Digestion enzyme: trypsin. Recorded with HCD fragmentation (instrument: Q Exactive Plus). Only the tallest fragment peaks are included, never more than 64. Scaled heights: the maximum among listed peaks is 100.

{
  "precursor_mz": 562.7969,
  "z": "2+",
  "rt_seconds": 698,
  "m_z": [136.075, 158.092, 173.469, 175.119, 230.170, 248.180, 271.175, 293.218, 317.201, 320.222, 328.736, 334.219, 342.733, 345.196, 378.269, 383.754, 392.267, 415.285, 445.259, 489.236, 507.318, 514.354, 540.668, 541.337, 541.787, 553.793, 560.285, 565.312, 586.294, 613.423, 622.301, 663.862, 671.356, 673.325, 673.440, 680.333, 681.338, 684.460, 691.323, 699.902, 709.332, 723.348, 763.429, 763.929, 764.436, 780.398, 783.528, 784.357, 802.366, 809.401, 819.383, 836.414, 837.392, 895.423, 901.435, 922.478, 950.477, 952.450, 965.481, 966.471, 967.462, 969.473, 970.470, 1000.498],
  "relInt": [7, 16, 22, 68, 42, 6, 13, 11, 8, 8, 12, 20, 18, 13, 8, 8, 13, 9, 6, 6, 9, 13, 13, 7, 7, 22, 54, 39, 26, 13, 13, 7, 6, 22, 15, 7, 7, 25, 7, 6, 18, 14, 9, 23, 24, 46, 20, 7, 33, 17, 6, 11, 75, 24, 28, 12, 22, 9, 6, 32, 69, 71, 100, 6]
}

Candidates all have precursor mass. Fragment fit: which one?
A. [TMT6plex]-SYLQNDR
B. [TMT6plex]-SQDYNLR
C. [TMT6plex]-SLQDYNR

Answer: B ([TMT6plex]-SQDYNLR).

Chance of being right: 99%
Assigned peaks:
837.392	b5
175.119	y1
560.285	b3
230.170	tag ion
565.312	y4
950.477	b6
553.793	precursor-H2O^2+
809.401	a5
158.092	y1-NH3
723.348	b4
271.175	y2-NH3
922.478	a6
317.201	b1
136.075	imm Y
680.333	y5
819.383	b5-H2O
445.259	b2